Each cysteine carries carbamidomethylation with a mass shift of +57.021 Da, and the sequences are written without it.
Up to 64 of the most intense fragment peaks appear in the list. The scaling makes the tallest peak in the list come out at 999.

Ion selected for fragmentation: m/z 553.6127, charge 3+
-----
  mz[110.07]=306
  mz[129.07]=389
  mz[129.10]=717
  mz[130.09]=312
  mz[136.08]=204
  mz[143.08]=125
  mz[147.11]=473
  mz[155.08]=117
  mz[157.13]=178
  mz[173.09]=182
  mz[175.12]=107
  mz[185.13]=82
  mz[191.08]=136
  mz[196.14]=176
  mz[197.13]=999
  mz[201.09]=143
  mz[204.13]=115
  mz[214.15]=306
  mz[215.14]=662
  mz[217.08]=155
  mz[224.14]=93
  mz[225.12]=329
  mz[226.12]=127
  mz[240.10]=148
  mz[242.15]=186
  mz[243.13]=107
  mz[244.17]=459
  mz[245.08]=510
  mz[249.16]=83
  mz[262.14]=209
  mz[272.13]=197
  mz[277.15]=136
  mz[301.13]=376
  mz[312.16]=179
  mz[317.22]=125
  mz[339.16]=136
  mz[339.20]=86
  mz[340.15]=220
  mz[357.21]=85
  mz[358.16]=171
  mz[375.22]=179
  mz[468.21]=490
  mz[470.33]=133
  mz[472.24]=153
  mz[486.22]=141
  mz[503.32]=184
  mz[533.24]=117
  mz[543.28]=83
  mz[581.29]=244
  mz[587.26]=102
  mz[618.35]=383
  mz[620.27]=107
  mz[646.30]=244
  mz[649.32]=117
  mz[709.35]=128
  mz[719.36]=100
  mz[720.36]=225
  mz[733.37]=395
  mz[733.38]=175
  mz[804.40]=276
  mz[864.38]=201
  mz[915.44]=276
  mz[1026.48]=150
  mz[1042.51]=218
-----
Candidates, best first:
- QIDELQQAN[Deamidated]DKLDK: 99%
PTMs: deamidation on N9
Elemental formula: C69H115N19O28
Calculated mass: 1657.8159 Da
Precursor mass error: +0.2 ppm
Observed mass: 1657.816 Da
Assignments: 129.10 = y1-H2O+, 130.09 = y1-NH3+, 147.11 = y1+, 214.15 = a2+, 224.14 = b2-H2O+, 225.12 = b2-NH3+, 242.15 = b2+, 262.14 = y2+, 339.16 = b3-H2O+, 340.15 = b3-NH3+, 357.21 = y3-H2O+, 375.22 = y3+, 468.21 = b4-H2O+, 472.24 = int. N[Deamidated]DKL, 486.22 = b4+, 503.32 = y4+, 581.29 = b5-H2O+, 618.35 = y5+, 709.35 = y12++, 733.37 = y6+, 804.40 = y7+, 915.44 = y8-NH3+, 1042.51 = y9-H2O+

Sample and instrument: The study covers Spodoptera frugiperda and Trichoplusia ni. Conditions of this sample: strain: Sf21; material: cells; extract: tryptic peptides, high pH reversed-phase prefractionated; method: MaxQuant Andromeda peak list, HCD FTMS. Digestion enzyme: trypsin. These are deconvoluted peaks, so an ion of higher charge, the precursor included, can appear at its 1+ m/z.